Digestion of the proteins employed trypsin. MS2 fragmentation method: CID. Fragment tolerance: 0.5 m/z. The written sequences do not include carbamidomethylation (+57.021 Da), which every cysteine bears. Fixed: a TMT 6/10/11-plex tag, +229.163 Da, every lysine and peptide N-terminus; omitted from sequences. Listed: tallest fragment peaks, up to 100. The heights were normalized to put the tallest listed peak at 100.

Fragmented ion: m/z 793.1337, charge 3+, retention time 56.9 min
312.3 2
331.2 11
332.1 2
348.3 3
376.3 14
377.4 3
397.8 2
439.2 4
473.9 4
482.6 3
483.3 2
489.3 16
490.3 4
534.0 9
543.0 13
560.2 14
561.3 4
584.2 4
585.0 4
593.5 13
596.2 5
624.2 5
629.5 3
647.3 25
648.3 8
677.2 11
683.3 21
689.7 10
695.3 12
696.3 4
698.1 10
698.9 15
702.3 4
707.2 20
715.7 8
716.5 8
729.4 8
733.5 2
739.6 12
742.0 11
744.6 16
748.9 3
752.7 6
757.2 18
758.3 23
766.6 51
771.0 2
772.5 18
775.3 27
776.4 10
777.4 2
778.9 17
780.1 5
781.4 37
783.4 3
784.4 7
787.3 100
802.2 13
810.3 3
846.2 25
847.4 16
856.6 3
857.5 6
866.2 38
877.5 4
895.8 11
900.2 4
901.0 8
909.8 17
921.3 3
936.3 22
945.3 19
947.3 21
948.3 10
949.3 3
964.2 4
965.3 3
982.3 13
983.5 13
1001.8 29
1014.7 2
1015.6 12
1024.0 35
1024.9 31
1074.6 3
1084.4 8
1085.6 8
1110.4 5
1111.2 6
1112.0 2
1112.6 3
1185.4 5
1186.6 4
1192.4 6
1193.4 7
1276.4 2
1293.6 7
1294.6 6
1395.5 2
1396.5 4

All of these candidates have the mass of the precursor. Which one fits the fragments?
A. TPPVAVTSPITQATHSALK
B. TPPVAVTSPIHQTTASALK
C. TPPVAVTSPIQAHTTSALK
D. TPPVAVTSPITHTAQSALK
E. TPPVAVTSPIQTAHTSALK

Select D (TPPVAVTSPITHTAQSALK). Matching b and y ions: 25 for A, 23 for B, 22 for C, 31 for D and 22 for E.

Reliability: firm
Annotated peaks:
- y1, 376.3
- y2, 489.3
- y3, 560.2
- y4, 647.3
- y5, 775.3
- y6, 846.2
- y7, 947.3
- y8, 1084.4
- y8^2+, 543.0
- y9, 1185.4
- y9^2+, 593.5
- y11^2+, 698.9
- y12^2+, 742.0
- y18^2+, 1024.0
- y18^3+, 683.3
- b1, 331.2
- b4, 624.2
- b5, 695.3
- b8, 982.3
- b10, 1192.4
- b11, 1293.6
- b13^2+, 766.6
- b14^2+, 802.2
- b15^2+, 866.2
- b16^2+, 909.8
- b17^2+, 945.3
- b18^2+, 1001.8
- y5-17, 758.3
- b5-18 or y18-18^3+, 677.2
- y5-18 or b13-18^2+, 757.2
- prec-18^3+, 787.3
- y1 iso1, 377.4
- y2 iso1, 490.3
- y3 iso1, 561.3
- y4 iso1, 648.3
- b5 iso1, 696.3
- y5 iso1, 776.4
- y6 iso1, 847.4
- y7 iso1, 948.3
- y9 iso1, 1186.6
- b11 iso1, 1294.6